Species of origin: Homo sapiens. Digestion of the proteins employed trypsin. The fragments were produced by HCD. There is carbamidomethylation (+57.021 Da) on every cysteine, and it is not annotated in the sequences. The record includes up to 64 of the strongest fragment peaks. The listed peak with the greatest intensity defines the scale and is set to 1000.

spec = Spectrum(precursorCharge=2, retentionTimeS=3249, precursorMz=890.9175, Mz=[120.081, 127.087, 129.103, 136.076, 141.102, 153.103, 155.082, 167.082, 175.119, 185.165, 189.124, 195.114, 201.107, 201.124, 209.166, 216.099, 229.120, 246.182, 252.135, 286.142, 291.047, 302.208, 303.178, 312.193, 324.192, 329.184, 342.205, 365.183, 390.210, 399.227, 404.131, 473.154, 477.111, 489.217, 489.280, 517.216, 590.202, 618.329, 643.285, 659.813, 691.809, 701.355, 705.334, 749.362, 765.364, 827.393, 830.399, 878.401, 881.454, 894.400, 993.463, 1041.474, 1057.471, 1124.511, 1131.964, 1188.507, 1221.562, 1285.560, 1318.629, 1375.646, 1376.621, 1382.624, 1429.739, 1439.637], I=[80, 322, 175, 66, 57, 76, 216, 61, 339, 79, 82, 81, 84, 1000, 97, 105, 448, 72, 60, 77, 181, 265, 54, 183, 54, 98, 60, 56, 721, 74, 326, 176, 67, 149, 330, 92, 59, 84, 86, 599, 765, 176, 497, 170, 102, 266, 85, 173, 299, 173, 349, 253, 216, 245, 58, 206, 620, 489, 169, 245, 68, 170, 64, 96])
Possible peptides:
* DILGPPM(ox)YEMEVSQR	0.50
* DILGPPMYEM(ox)EVSQR	0.50
Neutral mass: 1779.820 Da
Fragment ions, taking the likeliest candidate: int. GP-CO 127.087, imm Y 136.076, int. GP 155.082, y1+ 175.119, int. PP 195.114, a2+ 201.124, int. SQ 216.099, b2+ 229.120, int. GPP 252.135, y2+ 303.178, b3-H2O+ 324.192, b3+ 342.205, y3+ 390.210, b4+ 399.227, y4+ 489.280, y5+ 618.329, y10++ 643.285, y11-CH4SO++ 659.813, y11++ 691.809, y6+ 749.362, y7+ 878.401, y8+ 1041.474, y9-CH4SO+ 1124.511, y9+ 1188.507, y10-CH4SO+ 1221.562, y10+ 1285.560, y12-CH4SO+ 1375.646, y11+ 1382.624, y12+ 1439.637